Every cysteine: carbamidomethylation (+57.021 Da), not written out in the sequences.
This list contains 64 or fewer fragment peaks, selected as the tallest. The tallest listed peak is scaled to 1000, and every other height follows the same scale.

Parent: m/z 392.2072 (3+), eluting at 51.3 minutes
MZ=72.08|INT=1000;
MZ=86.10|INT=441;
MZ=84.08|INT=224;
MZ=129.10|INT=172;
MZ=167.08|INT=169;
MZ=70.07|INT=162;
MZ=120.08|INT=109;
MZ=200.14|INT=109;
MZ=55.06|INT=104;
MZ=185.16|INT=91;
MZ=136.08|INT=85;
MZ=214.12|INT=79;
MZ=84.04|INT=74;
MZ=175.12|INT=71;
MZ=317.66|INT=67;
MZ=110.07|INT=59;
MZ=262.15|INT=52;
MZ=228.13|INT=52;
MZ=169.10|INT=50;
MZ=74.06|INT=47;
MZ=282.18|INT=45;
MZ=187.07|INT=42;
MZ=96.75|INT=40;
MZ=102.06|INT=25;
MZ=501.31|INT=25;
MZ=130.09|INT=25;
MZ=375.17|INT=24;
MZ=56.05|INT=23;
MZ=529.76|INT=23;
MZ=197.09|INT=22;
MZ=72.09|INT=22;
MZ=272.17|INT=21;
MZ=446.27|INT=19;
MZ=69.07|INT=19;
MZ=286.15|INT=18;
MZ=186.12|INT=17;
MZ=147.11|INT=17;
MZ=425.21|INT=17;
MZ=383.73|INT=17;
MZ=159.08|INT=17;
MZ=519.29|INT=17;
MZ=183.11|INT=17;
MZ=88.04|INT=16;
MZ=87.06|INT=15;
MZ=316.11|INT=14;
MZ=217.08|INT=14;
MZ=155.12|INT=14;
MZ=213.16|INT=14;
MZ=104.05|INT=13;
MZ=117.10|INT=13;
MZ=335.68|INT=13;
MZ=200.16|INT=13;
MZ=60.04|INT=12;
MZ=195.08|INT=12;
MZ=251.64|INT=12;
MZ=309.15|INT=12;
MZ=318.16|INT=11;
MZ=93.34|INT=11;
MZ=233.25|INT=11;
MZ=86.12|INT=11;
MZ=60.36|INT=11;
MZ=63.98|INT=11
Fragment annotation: 60.04 immonium S | 72.08 immonium V | 84.04 immonium E-H2O | 84.08 immonium K-NH3 | 86.10 immonium L/I | 87.06 immonium N | 88.04 immonium D | 102.06 immonium E | 175.12 y1 | 185.16 int(LV-CO) | 186.12 a2 | 197.09 b2-NH3 | 200.14 int(NL-CO) | 213.16 int(LV) | 214.12 b2 | 217.08 int(ES) | 228.13 int(NL) | 251.64 y4-NH3^2 | 262.15 y2 | 309.15 y5-NH3^2 | 317.66 y5^2 | 375.17 y6^2 | 519.29 y4 | 529.76 y9-NH3^2
Putative peptide: VNLVDDKESR - 98%
Modifications: none
Elemental formula: C48H83N15O19
Calculated monoisotopic mass: 1173.5990 Da
Precursor mass error: +0.7 ppm
Matched intensity: 62%
Backbone bonds with an ion: 6 of 9
Neutral mass: 1173.600 Da
Order taken from the database: V1-N2, L3-V4, K7-E8

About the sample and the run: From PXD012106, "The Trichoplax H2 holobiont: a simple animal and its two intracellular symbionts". The sample originates from Trichoplax sp. H2. Sample conditions: material: whole animals. The protein sample was treated with trypsin for digestion. Tandem mass spectra were obtained on Q Exactive by means of HCD fragmentation.